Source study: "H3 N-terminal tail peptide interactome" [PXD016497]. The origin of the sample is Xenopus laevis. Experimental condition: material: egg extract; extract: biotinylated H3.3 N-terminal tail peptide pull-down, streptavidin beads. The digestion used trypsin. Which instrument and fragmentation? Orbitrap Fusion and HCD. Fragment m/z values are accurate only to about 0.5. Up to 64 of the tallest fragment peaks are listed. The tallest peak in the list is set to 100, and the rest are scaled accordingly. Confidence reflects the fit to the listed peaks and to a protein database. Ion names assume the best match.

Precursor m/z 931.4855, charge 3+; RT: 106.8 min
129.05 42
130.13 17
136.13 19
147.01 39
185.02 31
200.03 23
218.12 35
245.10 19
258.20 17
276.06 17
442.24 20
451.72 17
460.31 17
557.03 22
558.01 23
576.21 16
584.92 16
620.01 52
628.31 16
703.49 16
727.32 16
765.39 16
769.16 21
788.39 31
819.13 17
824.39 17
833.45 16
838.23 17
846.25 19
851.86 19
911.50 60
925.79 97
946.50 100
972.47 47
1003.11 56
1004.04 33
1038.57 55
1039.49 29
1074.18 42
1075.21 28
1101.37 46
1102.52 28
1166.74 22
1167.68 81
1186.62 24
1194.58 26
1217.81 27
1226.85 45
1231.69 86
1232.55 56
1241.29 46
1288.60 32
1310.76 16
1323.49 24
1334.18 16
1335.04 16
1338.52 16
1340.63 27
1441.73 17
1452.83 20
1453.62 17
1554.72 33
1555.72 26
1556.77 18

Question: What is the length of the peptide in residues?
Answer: Its length is 28 residues.

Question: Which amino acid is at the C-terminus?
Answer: K = lysine.

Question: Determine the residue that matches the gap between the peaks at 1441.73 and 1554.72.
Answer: gap=112.99; residue=leucine or isoleucine (L/I); residue mass=113.08

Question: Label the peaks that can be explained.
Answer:
147.01	y1
218.12	y2
460.31	y4
788.39	y8
972.47	y10
1101.37	y11
620.01	y12++
1452.83	y14
727.32	y14++
1340.63	b14
1441.73	b15
1554.72	b16
846.25	b17++
946.50	b19++
1003.11	b20++
1038.57	b21++
1074.18	b22++
1231.69	b25++
1288.60	b26++
129.05	y1-H2O
200.03	y2-H2O
442.24	y4-H2O
628.31	y6-H2O
1323.49	b27++ or b14-NH3
1102.52	y11 M+1
1555.72	b16 M+1

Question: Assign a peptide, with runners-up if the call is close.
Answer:
1. (pyro)-QSSSDRVTVIGAGVTLHEALAAADELAK (prob. 99%)

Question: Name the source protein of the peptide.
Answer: transketolase (tktl2.L, Q9I8J7), residues 500 to 527.

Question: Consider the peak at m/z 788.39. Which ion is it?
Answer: It is y8 at m/z 788.39: the last 8 residues (AAADELAK), charge 1+.

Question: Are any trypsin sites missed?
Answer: Cleavage was missed after R6, for a total of 1.

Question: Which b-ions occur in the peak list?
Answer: b14, b15, b16, b17, b19, b20, b21, b22, b25 and b26.